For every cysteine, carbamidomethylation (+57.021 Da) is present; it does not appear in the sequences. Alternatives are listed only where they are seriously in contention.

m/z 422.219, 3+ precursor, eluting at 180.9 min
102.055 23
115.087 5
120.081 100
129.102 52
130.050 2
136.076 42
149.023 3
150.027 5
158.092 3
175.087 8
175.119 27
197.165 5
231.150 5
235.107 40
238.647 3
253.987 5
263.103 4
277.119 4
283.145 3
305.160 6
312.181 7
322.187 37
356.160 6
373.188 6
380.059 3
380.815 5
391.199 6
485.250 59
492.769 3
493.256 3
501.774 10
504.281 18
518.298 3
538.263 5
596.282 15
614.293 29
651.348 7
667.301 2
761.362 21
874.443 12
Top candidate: DFKIFEYFR, confident, 99%
Mods: none
Elemental formula: C63H85N13O15
Calculated monoisotopic mass: 1263.6288 Da
Bond coverage: 7 of 8
Neutral mass: 1263.635 Da
Order not fixed by the main ion series: D1-F2
Peak annotations: 120.081 = imm F | 485.250 = y_3 | 136.076 = imm Y | 235.107 = a_2 | 322.187 = y_2 | 614.293 = y_4 | 175.119 = y_1 | 102.055 = imm E | 761.362 = y_5 | 504.281 = b_4 | 596.282 = y_4-H2O | 874.443 = y_6 | 501.774 = y_7 2+ | 651.348 = b_5 | 305.160 = y_2-NH3 | 373.188 = b_3-H2O | 391.199 = b_3 | 263.103 = b_2 | 277.119 = int. FE | 518.298 = int. KIFE | 493.256 = y_7-NH3 2+ | 158.092 = y_1-NH3 | 492.769 = y_7-H2O 2+

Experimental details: Sample species: Homo sapiens. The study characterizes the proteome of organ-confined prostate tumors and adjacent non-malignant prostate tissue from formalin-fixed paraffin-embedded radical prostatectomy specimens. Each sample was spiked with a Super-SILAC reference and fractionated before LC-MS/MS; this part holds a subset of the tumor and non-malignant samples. The sample: material: prostate tissue (FFPE radical prostatectomy); extract: whole cell protein extract, SAX fractionated; method: Super-SILAC spike-in reference, Q Exactive. Digested with trypsin. Fragmentation method: HCD.